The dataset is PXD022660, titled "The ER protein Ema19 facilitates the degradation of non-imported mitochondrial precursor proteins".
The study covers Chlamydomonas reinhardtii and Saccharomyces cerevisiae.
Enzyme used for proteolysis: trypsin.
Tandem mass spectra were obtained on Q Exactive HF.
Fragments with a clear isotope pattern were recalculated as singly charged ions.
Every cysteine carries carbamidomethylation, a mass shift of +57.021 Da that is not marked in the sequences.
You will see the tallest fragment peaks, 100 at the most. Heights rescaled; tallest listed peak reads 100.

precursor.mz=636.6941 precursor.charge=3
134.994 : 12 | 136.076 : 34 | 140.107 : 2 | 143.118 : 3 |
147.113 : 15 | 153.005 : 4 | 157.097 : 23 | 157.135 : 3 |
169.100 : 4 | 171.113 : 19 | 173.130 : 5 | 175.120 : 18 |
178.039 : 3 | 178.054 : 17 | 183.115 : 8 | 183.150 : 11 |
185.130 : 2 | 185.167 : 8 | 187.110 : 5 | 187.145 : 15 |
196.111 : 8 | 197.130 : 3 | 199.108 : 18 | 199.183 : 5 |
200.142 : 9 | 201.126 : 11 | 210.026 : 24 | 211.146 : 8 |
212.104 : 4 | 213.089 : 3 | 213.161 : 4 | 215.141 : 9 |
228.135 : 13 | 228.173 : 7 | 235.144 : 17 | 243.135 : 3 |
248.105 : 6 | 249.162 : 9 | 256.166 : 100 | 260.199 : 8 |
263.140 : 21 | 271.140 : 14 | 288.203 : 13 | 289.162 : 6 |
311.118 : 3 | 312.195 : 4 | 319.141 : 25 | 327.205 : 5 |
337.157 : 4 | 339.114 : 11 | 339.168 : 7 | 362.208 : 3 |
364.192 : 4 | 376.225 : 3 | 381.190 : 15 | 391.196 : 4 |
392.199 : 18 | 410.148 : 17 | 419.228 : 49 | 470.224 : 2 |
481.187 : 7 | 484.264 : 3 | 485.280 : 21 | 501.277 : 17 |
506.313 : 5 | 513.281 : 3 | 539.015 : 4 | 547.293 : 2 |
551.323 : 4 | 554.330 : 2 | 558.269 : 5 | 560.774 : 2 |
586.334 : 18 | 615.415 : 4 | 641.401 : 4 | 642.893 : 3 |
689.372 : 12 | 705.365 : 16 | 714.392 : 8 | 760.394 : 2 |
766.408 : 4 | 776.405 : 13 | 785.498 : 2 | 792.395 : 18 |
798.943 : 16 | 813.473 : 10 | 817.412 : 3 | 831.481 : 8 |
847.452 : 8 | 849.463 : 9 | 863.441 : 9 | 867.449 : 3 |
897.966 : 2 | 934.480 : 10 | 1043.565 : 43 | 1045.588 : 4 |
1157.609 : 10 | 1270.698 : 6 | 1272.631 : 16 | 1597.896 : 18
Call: LPTPTKLNPDTDLELIK
P(correct): 99%
Explained intensity: 16%
Bond coverage: 10 of 16
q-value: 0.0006
Organism: Saccharomyces cerevisiae
Neutral mass: 1907.060 Da
Matched peaks: 147.113 = y1, 183.150 = a2, 187.145 = y3²⁺, 211.146 = b2, 260.199 = y2, 312.195 = b3, 513.281 = y9-H2O²⁺, 615.415 = y5, 798.943 = y14²⁺, 813.473 = y7-H2O, 831.481 = y7, 849.463 = y15²⁺, 1043.565 = y9, 1157.609 = y10, 1270.698 = y11